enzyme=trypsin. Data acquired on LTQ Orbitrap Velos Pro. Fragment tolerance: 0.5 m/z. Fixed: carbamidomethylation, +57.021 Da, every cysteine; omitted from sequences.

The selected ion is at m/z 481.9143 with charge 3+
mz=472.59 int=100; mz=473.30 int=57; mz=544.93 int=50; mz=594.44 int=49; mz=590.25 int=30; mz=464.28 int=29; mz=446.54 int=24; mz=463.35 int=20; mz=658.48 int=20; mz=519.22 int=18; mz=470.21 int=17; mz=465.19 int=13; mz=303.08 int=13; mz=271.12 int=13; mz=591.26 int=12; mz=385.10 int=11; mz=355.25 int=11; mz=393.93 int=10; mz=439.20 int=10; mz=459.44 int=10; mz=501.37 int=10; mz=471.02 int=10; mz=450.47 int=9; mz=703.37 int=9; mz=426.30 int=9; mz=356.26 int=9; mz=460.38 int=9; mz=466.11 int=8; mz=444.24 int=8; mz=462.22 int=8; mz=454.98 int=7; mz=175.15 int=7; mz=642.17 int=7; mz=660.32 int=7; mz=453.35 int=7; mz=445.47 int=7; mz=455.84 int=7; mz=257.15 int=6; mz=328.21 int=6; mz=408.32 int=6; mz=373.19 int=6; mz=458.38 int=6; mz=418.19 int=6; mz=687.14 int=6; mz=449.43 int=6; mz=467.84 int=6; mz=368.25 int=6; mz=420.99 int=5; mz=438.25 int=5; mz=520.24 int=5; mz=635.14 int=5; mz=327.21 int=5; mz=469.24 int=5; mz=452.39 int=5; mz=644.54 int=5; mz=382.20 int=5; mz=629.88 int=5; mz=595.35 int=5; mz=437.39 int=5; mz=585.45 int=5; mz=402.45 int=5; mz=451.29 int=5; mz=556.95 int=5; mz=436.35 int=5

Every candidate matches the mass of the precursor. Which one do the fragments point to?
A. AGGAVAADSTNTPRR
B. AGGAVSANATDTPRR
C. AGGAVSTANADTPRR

Option B: AGGAVSANATDTPRR.

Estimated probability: 0.99
Assigned peaks:
m/z 175.15: y1
m/z 501.37: y9^2
m/z 544.93: y10^2
m/z 594.44: y11^2
m/z 629.88: y12^2
m/z 658.48: y13^2
m/z 257.15: b4